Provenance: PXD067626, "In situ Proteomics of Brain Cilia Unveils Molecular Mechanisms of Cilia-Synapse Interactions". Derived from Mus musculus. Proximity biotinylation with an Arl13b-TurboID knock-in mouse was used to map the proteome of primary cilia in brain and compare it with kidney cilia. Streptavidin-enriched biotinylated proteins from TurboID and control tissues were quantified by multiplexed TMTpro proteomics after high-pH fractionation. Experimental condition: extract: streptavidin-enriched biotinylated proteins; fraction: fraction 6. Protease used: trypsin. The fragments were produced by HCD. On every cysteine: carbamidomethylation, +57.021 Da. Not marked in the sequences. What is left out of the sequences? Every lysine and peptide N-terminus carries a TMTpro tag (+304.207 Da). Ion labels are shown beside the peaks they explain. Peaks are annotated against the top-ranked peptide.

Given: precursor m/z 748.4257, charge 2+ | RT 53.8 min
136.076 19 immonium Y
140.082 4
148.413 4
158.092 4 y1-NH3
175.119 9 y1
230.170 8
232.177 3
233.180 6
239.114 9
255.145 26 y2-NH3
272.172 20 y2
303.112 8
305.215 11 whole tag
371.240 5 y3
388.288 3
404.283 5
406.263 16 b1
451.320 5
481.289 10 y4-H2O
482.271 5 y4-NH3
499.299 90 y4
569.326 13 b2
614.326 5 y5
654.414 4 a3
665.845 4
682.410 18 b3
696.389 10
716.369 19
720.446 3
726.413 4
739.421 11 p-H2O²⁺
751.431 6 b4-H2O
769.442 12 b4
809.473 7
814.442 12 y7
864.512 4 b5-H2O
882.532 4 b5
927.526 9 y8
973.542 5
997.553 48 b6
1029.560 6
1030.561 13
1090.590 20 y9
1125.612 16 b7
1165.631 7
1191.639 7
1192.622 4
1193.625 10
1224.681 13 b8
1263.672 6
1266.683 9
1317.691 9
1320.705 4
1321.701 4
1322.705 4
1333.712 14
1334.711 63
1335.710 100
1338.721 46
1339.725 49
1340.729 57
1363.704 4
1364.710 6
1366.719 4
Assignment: TYISIDQVPR (99%)
PTMs: only the fixed ones
Molecular formula: C61[13C]7H111N15[15N]2O20
Mass error: +0.1 ppm
Explained intensity: 43%
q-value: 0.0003
Source protein: Secernin-1 (Scrn1, Q9CZC8)
Protein positions: 55-64
Taxon: Mus musculus
Order not shown by the fragments: none